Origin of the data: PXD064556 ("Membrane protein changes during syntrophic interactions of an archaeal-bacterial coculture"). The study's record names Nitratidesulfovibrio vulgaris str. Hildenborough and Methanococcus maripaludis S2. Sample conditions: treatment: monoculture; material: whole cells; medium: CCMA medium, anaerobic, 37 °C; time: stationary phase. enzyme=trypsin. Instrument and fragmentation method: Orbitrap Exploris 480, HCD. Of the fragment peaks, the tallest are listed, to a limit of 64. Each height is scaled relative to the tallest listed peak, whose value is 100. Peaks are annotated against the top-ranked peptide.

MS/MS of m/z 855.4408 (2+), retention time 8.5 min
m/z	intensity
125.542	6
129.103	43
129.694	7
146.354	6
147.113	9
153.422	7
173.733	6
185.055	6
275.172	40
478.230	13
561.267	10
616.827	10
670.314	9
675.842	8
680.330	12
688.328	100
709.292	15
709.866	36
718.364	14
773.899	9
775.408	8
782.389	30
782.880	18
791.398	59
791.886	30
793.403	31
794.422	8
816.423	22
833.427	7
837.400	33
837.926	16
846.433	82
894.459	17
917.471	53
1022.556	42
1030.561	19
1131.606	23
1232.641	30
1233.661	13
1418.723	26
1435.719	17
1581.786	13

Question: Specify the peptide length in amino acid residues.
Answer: Number of residues: 16.

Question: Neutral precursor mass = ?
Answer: 1708.867 Da, obtained as 2 × (m/z − 1.00728).

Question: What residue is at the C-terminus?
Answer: Residue: lysine (K).

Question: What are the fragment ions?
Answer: 147.113 = y1, 275.172 = y3, 688.328 = y7, 816.423 = y8, 917.471 = y9, 1030.561 = y10, 1131.606 = y11, 1232.641 = y12, 616.827 = y12^2, 1418.723 = y14, 709.866 = y14^2, 1581.786 = y15, 791.398 = y15^2, 478.230 = b4, 680.330 = b6, 793.403 = b7, 894.459 = b8, 1022.556 = b9, 1435.719 = b13, 718.364 = b13^2, 782.389 = b15^2, 129.103 = y1-18, 670.314 = y7-18, 782.880 = y15-17^2, 561.267 = b5-18, 775.408 = b7-18, 846.433 = parent-18^2

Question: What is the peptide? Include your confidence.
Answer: KYGETTITKPSNDGAK, 99%

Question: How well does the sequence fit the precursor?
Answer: Referenced to the computed m/z of 855.4389, the error is +2.3 ppm.

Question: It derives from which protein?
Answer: Shikimate kinase (aroK, Q6M0F1, Methanococcus maripaludis), residues 265 to 280.

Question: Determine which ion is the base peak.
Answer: The peak at m/z 688.328 belongs to y7, i.e. the last 7 residues (PSNDGAK), charge 1+.

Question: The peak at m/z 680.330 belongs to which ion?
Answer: The signal at m/z 680.330 corresponds to b6, namely the first 6 residues (KYGETT), charge 1+.